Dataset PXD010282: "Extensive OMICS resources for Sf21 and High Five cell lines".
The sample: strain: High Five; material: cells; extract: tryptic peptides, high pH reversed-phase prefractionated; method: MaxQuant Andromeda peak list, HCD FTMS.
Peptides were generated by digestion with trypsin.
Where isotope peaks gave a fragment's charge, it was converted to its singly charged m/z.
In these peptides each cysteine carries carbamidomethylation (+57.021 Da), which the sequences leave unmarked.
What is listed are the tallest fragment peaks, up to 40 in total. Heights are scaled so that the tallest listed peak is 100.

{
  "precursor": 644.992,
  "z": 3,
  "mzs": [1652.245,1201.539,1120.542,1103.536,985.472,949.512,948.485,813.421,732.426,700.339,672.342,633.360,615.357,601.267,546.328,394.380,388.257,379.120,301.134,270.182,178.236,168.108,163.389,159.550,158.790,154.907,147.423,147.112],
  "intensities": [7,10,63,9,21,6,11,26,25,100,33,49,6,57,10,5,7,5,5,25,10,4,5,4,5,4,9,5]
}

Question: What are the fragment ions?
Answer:
- 147.112: y1 +K
- 388.257: y3 +IQ
- 546.328: y5 +GT
- 633.360: y6 +S
- 732.426: y7 +V
- 948.485: y9 +SE
- 1120.542: y11 +GD
- 601.267: b5
- 301.134: b5^2+
- 700.339: b6 +V
- 813.421: b7 +I
- 985.472: b9 +GD
- 1201.539: b11 +SE
- 615.357: y6-H2O
- 1103.536: y11-NH3
- 672.342: a6
- 270.182: int(VIG)

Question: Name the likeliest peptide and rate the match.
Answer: RDNTNVIGDSEVSGTIQK
Confidence: almost certain, 99%

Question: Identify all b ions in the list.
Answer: b5, b6, b7, b9 and b11.

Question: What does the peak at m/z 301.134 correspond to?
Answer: m/z 301.134 is labelled b5^2+, which refers to the first 5 residues (RDNTN), charge 2+.